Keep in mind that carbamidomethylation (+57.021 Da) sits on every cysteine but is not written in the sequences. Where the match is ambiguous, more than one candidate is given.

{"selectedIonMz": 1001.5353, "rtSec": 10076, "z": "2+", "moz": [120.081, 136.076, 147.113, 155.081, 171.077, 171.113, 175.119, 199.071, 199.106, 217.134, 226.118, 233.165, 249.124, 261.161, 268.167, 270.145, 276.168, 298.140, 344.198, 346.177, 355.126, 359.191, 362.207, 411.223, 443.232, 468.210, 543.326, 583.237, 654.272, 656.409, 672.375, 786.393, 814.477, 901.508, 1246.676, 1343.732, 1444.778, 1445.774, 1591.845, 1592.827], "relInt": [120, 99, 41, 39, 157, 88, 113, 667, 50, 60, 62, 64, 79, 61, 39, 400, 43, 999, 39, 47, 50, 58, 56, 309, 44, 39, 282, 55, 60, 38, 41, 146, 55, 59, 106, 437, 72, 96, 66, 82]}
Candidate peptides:
* (+26)-DGVIFTPPFTSSALPGITR (fairly high, 85%)
* other (very low, 15%)
PTMs: an acetaldehyde adduct on the N-terminus
Precursor mass error: -0.5 ppm
Matched intensity: 86%
Backbone bonds with an ion: 12 of 18
Measured neutral mass: 2001.056 Da
Ions assigned:
298.14,b3
199.07,b2
1343.73,y13
270.15,a3
411.22,b4
543.33,y5
171.08,a2
120.08,imm(F)
175.12,y1
1246.68,y12
1445.77,y14 iso1
171.11,internal-GI
249.12,internal-FT
1444.78,y14
1591.85,y15
233.17,internal-IF-CO
261.16,internal-IF
901.51,y9
359.19,internal-SSAL
362.21,internal-IFT
814.48,y8
199.11,internal-TP
346.18,internal-FTP
276.17,y2
672.38,y13^2
268.17,internal-LPG
155.08,internal-PG
344.20,internal-IFT-H2O
656.41,y6

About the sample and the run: Species in the dataset: Candida albicans and Proteus mirabilis HI4320. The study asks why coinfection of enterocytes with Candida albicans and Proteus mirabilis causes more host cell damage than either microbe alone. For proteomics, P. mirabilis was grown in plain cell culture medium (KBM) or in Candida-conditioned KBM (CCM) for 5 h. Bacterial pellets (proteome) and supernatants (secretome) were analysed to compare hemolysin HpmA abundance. Experimental condition: strain: HI4320; medium: KBM cell culture medium; treatment: none (unconditioned medium); time: 5 h. The protein sample was treated with trypsin for digestion. Instrument | Q Exactive HF.